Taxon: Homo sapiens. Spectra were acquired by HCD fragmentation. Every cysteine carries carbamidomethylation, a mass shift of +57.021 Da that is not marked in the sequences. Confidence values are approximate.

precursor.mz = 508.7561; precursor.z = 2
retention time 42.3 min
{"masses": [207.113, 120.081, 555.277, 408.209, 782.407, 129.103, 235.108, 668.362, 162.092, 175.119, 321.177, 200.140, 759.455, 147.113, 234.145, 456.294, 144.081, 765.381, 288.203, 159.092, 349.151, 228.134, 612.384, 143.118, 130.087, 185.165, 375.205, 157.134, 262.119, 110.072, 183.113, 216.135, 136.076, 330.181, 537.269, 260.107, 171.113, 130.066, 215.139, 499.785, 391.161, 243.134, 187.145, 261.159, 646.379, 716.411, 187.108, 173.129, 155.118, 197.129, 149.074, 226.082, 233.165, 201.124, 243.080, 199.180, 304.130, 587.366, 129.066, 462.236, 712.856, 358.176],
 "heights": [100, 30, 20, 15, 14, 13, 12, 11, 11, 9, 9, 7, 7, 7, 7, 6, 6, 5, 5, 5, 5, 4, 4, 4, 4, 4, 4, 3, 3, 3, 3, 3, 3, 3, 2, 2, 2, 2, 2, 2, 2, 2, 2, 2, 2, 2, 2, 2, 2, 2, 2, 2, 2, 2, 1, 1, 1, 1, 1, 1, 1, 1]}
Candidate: SFNLFSSSK [99%]
Mods: none; Calculated mass: 1015.4975 Da; Intensity explained: 71%; Bonds covered: 7 of 8; Protein match: Purine nucleoside phosphorylase LACC1 (LACC1, Q8IV20); Organism: Homo sapiens; Precursor neutral mass: 1015.498 Da
Ion assignments:
120.081,Imm-F
129.103,y1-H2O
130.087,y1-NH3
147.113,y1
200.140,NL-CO internal
207.113,a2
216.135,y2-H2O
228.134,NL internal
233.165,LF-CO internal
234.145,y2
235.108,b2
261.159,LF internal
262.119,FN internal
321.177,y3
349.151,b3
375.205,FNL internal
408.209,y4
462.236,b4
537.269,y5-H2O
555.277,y5
668.362,y6
765.381,y7-NH3
782.407,y7